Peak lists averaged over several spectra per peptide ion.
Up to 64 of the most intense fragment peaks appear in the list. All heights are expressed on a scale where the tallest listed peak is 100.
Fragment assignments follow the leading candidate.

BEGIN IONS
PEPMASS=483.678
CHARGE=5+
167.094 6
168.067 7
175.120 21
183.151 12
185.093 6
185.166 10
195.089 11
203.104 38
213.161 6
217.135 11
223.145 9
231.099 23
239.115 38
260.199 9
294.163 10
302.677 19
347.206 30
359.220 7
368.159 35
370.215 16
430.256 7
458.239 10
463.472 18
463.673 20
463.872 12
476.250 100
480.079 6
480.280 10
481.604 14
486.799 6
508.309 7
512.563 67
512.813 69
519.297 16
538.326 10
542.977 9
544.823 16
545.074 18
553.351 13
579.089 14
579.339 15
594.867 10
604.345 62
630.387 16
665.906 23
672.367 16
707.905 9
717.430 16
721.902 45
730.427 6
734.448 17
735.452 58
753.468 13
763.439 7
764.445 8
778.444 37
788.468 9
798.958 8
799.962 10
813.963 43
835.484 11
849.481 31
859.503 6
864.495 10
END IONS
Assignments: [(175.12, "y1 +R"), (347.21, "y3 +TA"), (476.25, "y4 +E"), (604.35, "y5 +K"), (302.68, "y5²⁺"), (717.43, "y6 +L"), (359.22, "y6²⁺"), (788.47, "y7 +A"), (859.50, "y8 +A"), (430.26, "y8²⁺"), (486.80, "y9²⁺ +L"), (463.47, "y21⁵⁺"), (239.12, "b2 +TH"), (368.16, "b3 +E"), (672.37, "b12²⁺"), (721.90, "b13²⁺ +V"), (481.60, "b13³⁺"), (778.44, "b14²⁺ +L"), (519.30, "b14³⁺"), (813.96, "b15²⁺ +A"), (542.98, "b15³⁺"), (849.48, "b16²⁺ +A"), (458.24, "y4-H2O"), (294.16, "y5-NH3²⁺"), (480.08, "p-H2O⁵⁺"), (480.28, "p-NH3⁵⁺"), (185.17, "internal VL-CO"), (203.10, "internal ET-CO"), (213.16, "internal VL"), (231.10, "internal ET"), (463.67, "y21⁵⁺ isotope"), (463.87, "y21⁵⁺ 2nd isotope")]
Candidate sequences:
1. THEPRPLRDGLAVLAALKETAR (almost certain)
Modified residues: none; Formula: C105H180N34O31

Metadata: The sample material stems from Escherichia coli. The fragments were produced by HCD.